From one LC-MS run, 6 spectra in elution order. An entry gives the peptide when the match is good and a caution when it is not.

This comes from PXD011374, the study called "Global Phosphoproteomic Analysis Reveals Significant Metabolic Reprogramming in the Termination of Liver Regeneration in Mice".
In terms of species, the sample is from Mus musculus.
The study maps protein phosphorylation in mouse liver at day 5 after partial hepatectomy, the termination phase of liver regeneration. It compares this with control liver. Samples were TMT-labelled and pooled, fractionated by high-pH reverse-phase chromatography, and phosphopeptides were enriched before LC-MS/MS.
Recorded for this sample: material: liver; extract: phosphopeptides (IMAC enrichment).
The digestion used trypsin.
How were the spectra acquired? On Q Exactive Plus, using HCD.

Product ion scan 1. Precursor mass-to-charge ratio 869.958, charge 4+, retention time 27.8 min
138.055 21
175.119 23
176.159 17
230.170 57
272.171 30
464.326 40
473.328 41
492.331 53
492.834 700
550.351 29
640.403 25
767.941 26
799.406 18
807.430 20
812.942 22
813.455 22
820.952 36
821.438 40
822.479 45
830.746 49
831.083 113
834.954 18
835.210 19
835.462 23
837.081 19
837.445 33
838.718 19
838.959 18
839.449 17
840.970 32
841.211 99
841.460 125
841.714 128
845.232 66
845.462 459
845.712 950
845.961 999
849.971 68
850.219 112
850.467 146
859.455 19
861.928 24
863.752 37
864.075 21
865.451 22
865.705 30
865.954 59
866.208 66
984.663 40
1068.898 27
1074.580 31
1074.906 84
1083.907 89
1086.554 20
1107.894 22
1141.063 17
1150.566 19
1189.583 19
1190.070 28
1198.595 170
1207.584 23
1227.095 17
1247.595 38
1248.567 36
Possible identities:
* [+229.1629]-RRPPK[+229.1629]GEEGS[+79.9663]EEEETENGPK[+229.1629]PK[+229.1629], fair, 65%
* [+229.1629]-RRPPK[+229.1629]GEEGSEEEET[+79.9663]ENGPK[+229.1629]PK[+229.1629], speculative, 25%
Protein: RNA polymerase-associated protein CTR9 homolog (Ctr9, Q62018)
Position in protein: 961-982
Identified fragments (first sequence):
138.055 21 unassigned
175.119 23 unassigned
176.159 17 unassigned
230.170 57 tag ion
272.171 30 unassigned
464.326 40 y4^2
473.328 41 y2
492.331 53 unassigned
492.834 700 y5^2
550.351 29 unassigned
640.403 25 b7^2
767.941 26 b10-H3PO4^2
799.406 18 unassigned
807.430 20 unassigned
812.942 22 unassigned
813.455 22 unassigned
820.952 36 unassigned
821.438 40 unassigned
822.479 45 unassigned
830.746 49 unassigned
831.083 113 unassigned
834.954 18 unassigned
835.210 19 unassigned
835.462 23 unassigned
837.081 19 unassigned
837.445 33 unassigned
838.718 19 unassigned
838.959 18 unassigned
839.449 17 unassigned
840.970 32 unassigned
841.211 99 unassigned
841.460 125 unassigned
841.714 128 unassigned
845.232 66 unassigned
845.462 459 parent-H3PO4^4
845.712 950 parent-H3PO4^4 isotope
845.961 999 parent-H3PO4^4 2nd isotope
849.971 68 unassigned
850.219 112 unassigned
850.467 146 unassigned
859.455 19 unassigned
861.928 24 unassigned
863.752 37 unassigned
864.075 21 unassigned
865.451 22 parent-H2O^4
865.705 30 parent-NH3^4
865.954 59 parent-NH3^4 isotope
866.208 66 parent-NH3^4 2nd isotope
984.663 40 y5
1068.898 27 unassigned
1074.580 31 unassigned
1074.906 84 unassigned
1083.907 89 unassigned
1086.554 20 unassigned
1107.894 22 unassigned
1141.063 17 b16-H3PO4^2
1150.566 19 unassigned
1189.583 19 unassigned
1190.070 28 b16^2
1198.595 170 unassigned
1207.584 23 unassigned
1227.095 17 unassigned
1247.595 38 unassigned
1248.567 36 unassigned

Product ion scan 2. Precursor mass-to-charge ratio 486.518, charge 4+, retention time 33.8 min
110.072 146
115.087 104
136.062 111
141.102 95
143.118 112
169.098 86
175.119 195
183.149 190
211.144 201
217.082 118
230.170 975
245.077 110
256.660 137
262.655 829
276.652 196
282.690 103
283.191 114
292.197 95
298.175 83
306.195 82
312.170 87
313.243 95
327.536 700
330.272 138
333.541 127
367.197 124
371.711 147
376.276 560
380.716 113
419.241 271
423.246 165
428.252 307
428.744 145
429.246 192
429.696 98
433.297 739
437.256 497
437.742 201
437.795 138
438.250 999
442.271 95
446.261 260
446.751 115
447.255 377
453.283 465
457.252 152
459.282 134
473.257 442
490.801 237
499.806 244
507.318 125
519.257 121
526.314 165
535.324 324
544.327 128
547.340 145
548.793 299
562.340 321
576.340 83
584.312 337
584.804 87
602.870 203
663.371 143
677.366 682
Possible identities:
* [+229.1629]-SSS[+79.9663]PAK[+229.1629]AVDEGK[+229.1629], tentative, 60%
* [+229.1629]-SS[+79.9663]SPAK[+229.1629]AVDEGK[+229.1629], speculative, 25%
* [+229.1629]-S[+79.9663]SSPAK[+229.1629]AVDEGK[+229.1629], speculative, 10%
Protein: Transport and Golgi organization protein 1 homolog (Mia3, Q8BI84)
Position in protein: 1768-1779
Identified fragments (first sequence):
110.072 146 unassigned
115.087 104 unassigned
136.062 111 unassigned
141.102 95 unassigned
143.118 112 unassigned
169.098 86 unassigned
175.119 195 unassigned
183.149 190 unassigned
211.144 201 unassigned
217.082 118 unassigned
230.170 975 tag ion
245.077 110 unassigned
256.660 137 unassigned
262.655 829 unassigned
276.652 196 unassigned
282.690 103 unassigned
283.191 114 unassigned
292.197 95 unassigned
298.175 83 unassigned
306.195 82 unassigned
312.170 87 unassigned
313.243 95 unassigned
327.536 700 unassigned
330.272 138 unassigned
333.541 127 unassigned
367.197 124 unassigned
371.711 147 unassigned
376.276 560 y1
380.716 113 unassigned
419.241 271 unassigned
423.246 165 unassigned
428.252 307 unassigned
428.744 145 unassigned
429.246 192 unassigned
429.696 98 unassigned
433.297 739 y2
437.256 497 unassigned
437.742 201 unassigned
437.795 138 unassigned
438.250 999 unassigned
442.271 95 unassigned
446.261 260 unassigned
446.751 115 unassigned
447.255 377 unassigned
453.283 465 unassigned
457.252 152 unassigned
459.282 134 unassigned
473.257 442 b3-H3PO4
490.801 237 unassigned
499.806 244 b6-H3PO4^2
507.318 125 unassigned
519.257 121 unassigned
526.314 165 unassigned
535.324 324 b7-H3PO4^2
544.327 128 y3-H2O
547.340 145 unassigned
548.793 299 b6^2
562.340 321 y3
576.340 83 unassigned
584.312 337 b7^2
584.804 87 unassigned
602.870 203 y7^2
663.371 143 unassigned
677.366 682 y4

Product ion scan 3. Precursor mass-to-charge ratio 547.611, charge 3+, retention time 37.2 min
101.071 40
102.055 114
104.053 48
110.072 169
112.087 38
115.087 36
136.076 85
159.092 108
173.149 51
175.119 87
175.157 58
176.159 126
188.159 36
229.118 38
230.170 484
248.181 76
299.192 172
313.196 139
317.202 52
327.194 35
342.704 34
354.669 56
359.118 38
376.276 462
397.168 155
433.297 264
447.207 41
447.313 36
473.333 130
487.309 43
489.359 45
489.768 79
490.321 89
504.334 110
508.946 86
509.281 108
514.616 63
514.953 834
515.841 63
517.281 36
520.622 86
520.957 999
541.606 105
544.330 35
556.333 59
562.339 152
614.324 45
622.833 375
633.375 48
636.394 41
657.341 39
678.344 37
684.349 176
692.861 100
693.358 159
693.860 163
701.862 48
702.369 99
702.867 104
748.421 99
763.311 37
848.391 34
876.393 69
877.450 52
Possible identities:
* [+229.1629]-S[+79.9663]PNREWEGK[+229.1629], firm, 99%
Protein: Nuclear receptor co-repressor 1 (Ncor1, Q3UV08)
Position in protein: 602-610
Identified fragments:
101.071 40 unassigned
102.055 114 imm E
104.053 48 unassigned
110.072 169 unassigned
112.087 38 imm R-NH3
115.087 36 unassigned
136.076 85 unassigned
159.092 108 imm W
173.149 51 unassigned
175.119 87 unassigned
175.157 58 unassigned
176.159 126 unassigned
188.159 36 unassigned
229.118 38 unassigned
230.170 484 tag ion
248.181 76 unassigned
299.192 172 unassigned
313.196 139 unassigned
317.202 52 unassigned
327.194 35 unassigned
342.704 34 unassigned
354.669 56 unassigned
359.118 38 unassigned
376.276 462 y1
397.168 155 b1
433.297 264 y2
447.207 41 b5^2
447.313 36 unassigned
473.333 130 unassigned
487.309 43 unassigned
489.359 45 unassigned
489.768 79 unassigned
490.321 89 unassigned
504.334 110 unassigned
508.946 86 unassigned
509.281 108 unassigned
514.616 63 unassigned
514.953 834 parent-H3PO4^3
515.841 63 unassigned
517.281 36 y6^2
520.622 86 unassigned
520.957 999 unassigned
541.606 105 parent-H2O^3
544.330 35 y3-H2O
556.333 59 unassigned
562.339 152 y3
614.324 45 y8-NH3^2
622.833 375 y8^2
633.375 48 unassigned
636.394 41 unassigned
657.341 39 unassigned
678.344 37 unassigned
684.349 176 unassigned
692.861 100 unassigned
693.358 159 unassigned
693.860 163 unassigned
701.862 48 unassigned
702.369 99 unassigned
702.867 104 unassigned
748.421 99 y4
763.311 37 unassigned
848.391 34 unassigned
876.393 69 unassigned
877.450 52 unassigned

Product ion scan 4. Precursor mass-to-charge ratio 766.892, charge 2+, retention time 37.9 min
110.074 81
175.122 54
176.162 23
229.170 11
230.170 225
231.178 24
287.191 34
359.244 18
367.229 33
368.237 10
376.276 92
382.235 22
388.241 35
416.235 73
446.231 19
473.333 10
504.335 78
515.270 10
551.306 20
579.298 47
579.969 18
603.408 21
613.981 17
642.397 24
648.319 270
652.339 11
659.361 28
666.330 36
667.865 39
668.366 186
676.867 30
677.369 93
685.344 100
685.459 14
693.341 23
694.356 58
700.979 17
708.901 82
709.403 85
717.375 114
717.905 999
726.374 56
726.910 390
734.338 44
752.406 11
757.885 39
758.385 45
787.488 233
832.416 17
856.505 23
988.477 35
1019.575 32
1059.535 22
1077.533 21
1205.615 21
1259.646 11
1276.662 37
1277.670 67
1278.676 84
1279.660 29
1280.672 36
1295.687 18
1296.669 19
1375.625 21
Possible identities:
* [+229.1629]-GEYS[+79.9663]PSVQK[+229.1629], firm, 98%
Protein: Uricase (Uox, P25688)
Position in protein: 228-236
Identified fragments:
110.074 81 unassigned
175.122 54 unassigned
176.162 23 unassigned
229.170 11 unassigned
230.170 225 tag ion
231.178 24 unassigned
287.191 34 b1
359.244 18 unassigned
367.229 33 unassigned
368.237 10 unassigned
376.276 92 y1
382.235 22 unassigned
388.241 35 a2
416.235 73 b2
446.231 19 unassigned
473.333 10 unassigned
504.335 78 y2
515.270 10 unassigned
551.306 20 a3
579.298 47 b3
579.969 18 unassigned
603.408 21 y3
613.981 17 unassigned
642.397 24 unassigned
648.319 270 b4-H3PO4
652.339 11 unassigned
659.361 28 unassigned
666.330 36 unassigned
667.865 39 unassigned
668.366 186 unassigned
676.867 30 unassigned
677.369 93 unassigned
685.344 100 unassigned
685.459 14 unassigned
693.341 23 unassigned
694.356 58 unassigned
700.979 17 unassigned
708.901 82 unassigned
709.403 85 unassigned
717.375 114 unassigned
717.905 999 parent-H3PO4^2
726.374 56 unassigned
726.910 390 unassigned
734.338 44 unassigned
752.406 11 unassigned
757.885 39 parent-H2O^2
758.385 45 parent-NH3^2
787.488 233 y5
832.416 17 unassigned
856.505 23 y6-H3PO4
988.477 35 unassigned
1019.575 32 y7-H3PO4
1059.535 22 b8-H3PO4
1077.533 21 unassigned
1205.615 21 unassigned
1259.646 11 unassigned
1276.662 37 unassigned
1277.670 67 unassigned
1278.676 84 unassigned
1279.660 29 unassigned
1280.672 36 unassigned
1295.687 18 unassigned
1296.669 19 unassigned
1375.625 21 unassigned

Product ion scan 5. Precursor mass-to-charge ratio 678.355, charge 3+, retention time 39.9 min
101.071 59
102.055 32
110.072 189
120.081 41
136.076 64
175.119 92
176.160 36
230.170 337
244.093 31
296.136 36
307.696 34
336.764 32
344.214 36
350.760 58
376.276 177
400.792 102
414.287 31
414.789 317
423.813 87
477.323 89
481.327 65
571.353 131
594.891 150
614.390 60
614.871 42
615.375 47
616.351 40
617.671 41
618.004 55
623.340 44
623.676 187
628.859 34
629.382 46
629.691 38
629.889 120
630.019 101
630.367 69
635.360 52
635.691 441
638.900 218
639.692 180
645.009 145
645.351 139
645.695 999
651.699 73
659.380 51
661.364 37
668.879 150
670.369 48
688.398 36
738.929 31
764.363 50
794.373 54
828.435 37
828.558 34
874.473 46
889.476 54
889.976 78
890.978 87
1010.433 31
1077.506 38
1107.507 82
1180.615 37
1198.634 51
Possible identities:
* [+229.1629]-K[+229.1629]LQPTDSFTQSS[+79.9663]R, tentative, 50%
* [+229.1629]-K[+229.1629]LQPTDSFTQS[+79.9663]SR, tentative, 45%
* [+229.1629]-K[+229.1629]LQPTDSFT[+79.9663]QSSR, speculative, 5%
Protein: Phenazine biosynthesis-like domain-containing protein 1 (Pbld1, Q9DCG6)
Position in protein: 52-64
Identified fragments (first sequence):
101.071 59 imm Q
102.055 32 unassigned
110.072 189 unassigned
120.081 41 imm F
136.076 64 unassigned
175.119 92 y1
176.160 36 unassigned
230.170 337 tag ion
244.093 31 unassigned
296.136 36 unassigned
307.696 34 unassigned
336.764 32 unassigned
344.214 36 unassigned
350.760 58 b2^2
376.276 177 unassigned
400.792 102 unassigned
414.287 31 unassigned
414.789 317 b3^2
423.813 87 unassigned
477.323 89 unassigned
481.327 65 unassigned
571.353 131 b6^2
594.891 150 unassigned
614.390 60 unassigned
614.871 42 b7^2
615.375 47 b7^2 isotope
616.351 40 unassigned
617.671 41 unassigned
618.004 55 unassigned
623.340 44 unassigned
623.676 187 unassigned
628.859 34 unassigned
629.382 46 unassigned
629.691 38 unassigned
629.889 120 unassigned
630.019 101 unassigned
630.367 69 unassigned
635.360 52 unassigned
635.691 441 unassigned
638.900 218 unassigned
639.692 180 unassigned
645.009 145 unassigned
645.351 139 unassigned
645.695 999 parent-H3PO4^3
651.699 73 unassigned
659.380 51 unassigned
661.364 37 unassigned
668.879 150 unassigned
670.369 48 unassigned
688.398 36 b8^2
738.929 31 b9^2
764.363 50 unassigned
794.373 54 y7-H3PO4
828.435 37 unassigned
828.558 34 unassigned
874.473 46 unassigned
889.476 54 unassigned
889.976 78 unassigned
890.978 87 unassigned
1010.433 31 unassigned
1077.506 38 unassigned
1107.507 82 y10-H3PO4
1180.615 37 unassigned
1198.634 51 unassigned

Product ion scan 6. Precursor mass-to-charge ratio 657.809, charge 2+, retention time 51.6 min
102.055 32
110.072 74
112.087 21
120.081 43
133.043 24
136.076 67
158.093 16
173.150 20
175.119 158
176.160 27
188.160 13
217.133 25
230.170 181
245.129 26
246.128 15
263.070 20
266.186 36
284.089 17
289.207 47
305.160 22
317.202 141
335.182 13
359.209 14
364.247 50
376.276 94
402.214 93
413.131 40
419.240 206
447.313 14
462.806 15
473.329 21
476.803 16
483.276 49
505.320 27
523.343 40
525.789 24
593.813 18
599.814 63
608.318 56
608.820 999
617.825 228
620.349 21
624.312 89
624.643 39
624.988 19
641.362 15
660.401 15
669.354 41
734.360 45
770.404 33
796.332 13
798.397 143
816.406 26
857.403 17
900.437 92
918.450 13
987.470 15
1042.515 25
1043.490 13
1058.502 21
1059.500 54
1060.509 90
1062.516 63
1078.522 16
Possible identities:
* [+229.1629]-SPS[+79.9663]WEPFR, fair, 75%
* [+229.1629]-S[+79.9663]PSWEPFR, speculative, 20%
Protein: Heat shock protein beta-1 (Hspb1, P14602)
Position in protein: 13-20
Identified fragments (first sequence):
102.055 32 imm E
110.072 74 unassigned
112.087 21 imm R-NH3
120.081 43 imm F
133.043 24 unassigned
136.076 67 unassigned
158.093 16 y1-NH3
173.150 20 unassigned
175.119 158 y1
176.160 27 unassigned
188.160 13 unassigned
217.133 25 int(PF-CO)
230.170 181 tag ion
245.129 26 int(PF)
246.128 15 unassigned
263.070 20 unassigned
266.186 36 unassigned
284.089 17 unassigned
289.207 47 a1
305.160 22 y2-NH3
317.202 141 b1
335.182 13 unassigned
359.209 14 unassigned
364.247 50 unassigned
376.276 94 unassigned
402.214 93 y3-NH3
413.131 40 unassigned
419.240 206 y3
447.313 14 unassigned
462.806 15 unassigned
473.329 21 unassigned
476.803 16 unassigned
483.276 49 b3-H3PO4
505.320 27 unassigned
523.343 40 unassigned
525.789 24 unassigned
593.813 18 unassigned
599.814 63 unassigned
608.318 56 unassigned
608.820 999 parent-H3PO4^2
617.825 228 unassigned
620.349 21 unassigned
624.312 89 unassigned
624.643 39 unassigned
624.988 19 unassigned
641.362 15 unassigned
660.401 15 unassigned
669.354 41 b4-H3PO4
734.360 45 y5
770.404 33 unassigned
796.332 13 unassigned
798.397 143 b5-H3PO4
816.406 26 unassigned
857.403 17 unassigned
900.437 92 y7-H3PO4
918.450 13 unassigned
987.470 15 unassigned
1042.515 25 b7-H3PO4
1043.490 13 unassigned
1058.502 21 unassigned
1059.500 54 unassigned
1060.509 90 unassigned
1062.516 63 unassigned
1078.522 16 unassigned